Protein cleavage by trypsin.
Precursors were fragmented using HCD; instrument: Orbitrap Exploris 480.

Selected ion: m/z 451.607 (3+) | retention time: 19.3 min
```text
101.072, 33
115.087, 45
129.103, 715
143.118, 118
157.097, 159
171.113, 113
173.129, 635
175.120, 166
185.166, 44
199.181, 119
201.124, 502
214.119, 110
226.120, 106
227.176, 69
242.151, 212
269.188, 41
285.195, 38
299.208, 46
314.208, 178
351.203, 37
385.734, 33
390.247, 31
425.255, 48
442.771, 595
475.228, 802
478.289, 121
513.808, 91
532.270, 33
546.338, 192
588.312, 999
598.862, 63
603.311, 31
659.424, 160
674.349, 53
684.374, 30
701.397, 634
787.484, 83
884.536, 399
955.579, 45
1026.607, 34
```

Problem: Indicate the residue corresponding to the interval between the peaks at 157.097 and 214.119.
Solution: Spacing 57.022 -> glycine (G), residue mass 57.021.

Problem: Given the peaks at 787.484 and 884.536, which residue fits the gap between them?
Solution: Observed difference: 97.052. Matching residue: proline (P). Residue mass: 97.053.

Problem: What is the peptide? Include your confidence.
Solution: GVGLAAPQIGVSKR [0.99]

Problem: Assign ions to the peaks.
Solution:
- y1, 175.120
- y3, 390.247
- y5, 546.338
- y6, 659.424
- y7, 787.484
- y8, 884.536
- y8^2, 442.771
- y9, 955.579
- y9^2, 478.289
- y10, 1026.607
- y10^2, 513.808
- y12^2, 598.862
- b2, 157.097
- b3, 214.119
- y7-17^2, 385.734
- a2, 129.103
- GLA internal, 242.151
- Q immonium, 101.072

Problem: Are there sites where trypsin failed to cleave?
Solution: n = 1; after K13.

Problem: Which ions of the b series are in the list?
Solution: b2 and b3.

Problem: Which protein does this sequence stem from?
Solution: Peptide deformylase (def, A0A1M6BPS5, Desulfofundulus thermosubterraneus), residues 44 to 57.

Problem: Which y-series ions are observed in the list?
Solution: y1, y3, y5, y6, y7, y8, y9, y10 and y12.